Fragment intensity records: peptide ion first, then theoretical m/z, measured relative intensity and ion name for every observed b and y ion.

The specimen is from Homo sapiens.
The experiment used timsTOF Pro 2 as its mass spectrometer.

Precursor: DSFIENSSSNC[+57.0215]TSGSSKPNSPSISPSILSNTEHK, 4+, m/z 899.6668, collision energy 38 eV
350.135   669 b3
463.219   793 b4
592.261   545 b5
706.873   1000 y13++
828.421   405 y7
904.463   223 y17++
1055.542   727 y20++
1084.053   537 y21++
1125.590   314 y10
1127.569   554 y22++
1258.108   711 y24++
1358.646   810 y26++

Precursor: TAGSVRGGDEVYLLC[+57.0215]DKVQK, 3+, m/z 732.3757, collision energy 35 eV
374.240   299 y3
389.200   576 y6++
445.742   685 y7++
502.284   543 y8++
502.335   326 y4
515.252   1000 b11++
572.315   478 b6
583.816   451 y9++
596.783   734 b12++
617.362   342 y5
653.325   495 b13++
697.871   397 y11++
777.392   685 y6
801.385   467 b9
890.457   386 y15++
890.476   853 y7
930.428   467 b10
1003.560   560 y8
1012.018   473 y18++
1025.007   560 b19++
1029.496   533 b11
1047.536   402 y19++
1166.624   239 y9
1192.559   707 b12
1305.643   408 b13
1418.727   364 b14

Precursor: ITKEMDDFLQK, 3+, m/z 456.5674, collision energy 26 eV
388.255   337 y3
535.324   288 y4
577.282   554 y9++
603.317   582 b5
627.805   1000 y10++
650.351   337 y5
896.418   522 y7
980.439   315 b8
1025.461   679 y8

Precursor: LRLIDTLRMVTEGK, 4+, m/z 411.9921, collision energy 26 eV
270.192   1000 b2
383.277   843 b3
434.225   565 y4
496.361   750 b4
533.293   750 y5
575.300   852 y10++
611.388   463 b5

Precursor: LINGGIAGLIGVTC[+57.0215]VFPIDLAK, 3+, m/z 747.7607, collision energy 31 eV
331.234   647 y3
446.261   782 y4
531.786   1000 y9++
559.345   481 y5
582.310   857 y10++
639.382   729 b7
656.398   692 y6
696.404   812 b8
803.466   481 y7
809.488   135 b9
902.535   549 y8
922.572   481 b10
979.594   865 b11
1008.053   872 y20++
1062.565   225 y9
1064.595   481 y21++
1078.662   143 b12
1163.613   474 y10
1319.703   346 y12
1438.809   75 b15

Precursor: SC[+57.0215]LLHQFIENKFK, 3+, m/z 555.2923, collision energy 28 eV
248.070   1000 b2
294.181   869 y2
306.152   559 b5++
422.276   253 y3
463.261   380 y7++
527.290   517 y8++
536.319   455 y4
595.819   850 y9++
611.297   183 b5
652.362   563 y10++
665.362   578 y5
685.848   85 b11++
708.904   671 y11++
739.356   681 b6
778.446   268 y6
788.919   197 y12++
886.424   390 b7
925.514   282 y7
999.508   451 b8
1053.573   333 y8
1128.551   465 b9
1190.632   559 y9
1303.716   352 y10

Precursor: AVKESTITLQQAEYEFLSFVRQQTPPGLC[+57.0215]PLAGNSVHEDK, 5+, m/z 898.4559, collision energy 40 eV
391.182   300 y3
414.696   183 y7++
415.735   378 b8++
428.250   279 b4
515.282   246 b5
528.241   306 y4
536.306   273 b10++
583.794   1000 y11++
600.335   507 b11++
616.330   357 b6
627.310   129 y5
635.854   462 b12++
663.809   342 y12++
700.375   507 b13++
714.342   255 y6
729.414   769 b7
797.388   201 y15++
830.462   240 b8
845.914   393 y16++
846.428   291 b15++
885.406   27 y8
896.438   228 y17++
919.962   207 b16++
943.546   414 b9
956.443   177 y9
960.468   273 y18++
976.504   532 b17++
1024.497   225 y19++
1069.527   276 y10
1071.604   174 b10
1102.547   222 y20++
1152.082   357 y21++
1166.580   231 y11
1199.663   156 b11
1269.132   231 y23++
1270.700   174 b12
1325.674   255 y24++
1326.611   282 y12
1399.722   285 b24++
1399.743   138 b13
1463.729   348 y26++
1496.716   57 y14
1691.849   105 b15

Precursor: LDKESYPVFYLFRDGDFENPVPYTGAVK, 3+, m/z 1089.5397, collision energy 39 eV
486.256   484 b4
735.404   643 y7
736.351   532 b6
833.404   1000 b7
931.525   444 y9
973.470   571 b16++
1111.526   889 b18++
1168.073   397 y20++
1217.608   452 y21++
1266.134   603 y22++
1266.608   571 b21++
1321.679   357 y12
1493.727   317 y14

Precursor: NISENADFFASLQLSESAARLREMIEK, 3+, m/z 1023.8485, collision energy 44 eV
315.166   548 b3
444.209   350 b4
520.280   469 y4
558.252   429 b5
629.289   384 b6
981.028   277 y17++
1016.546   667 y18++
1090.081   729 y19++
1163.615   1000 y20++
1221.128   277 y21++
1256.647   554 y22++
1421.706   424 y25++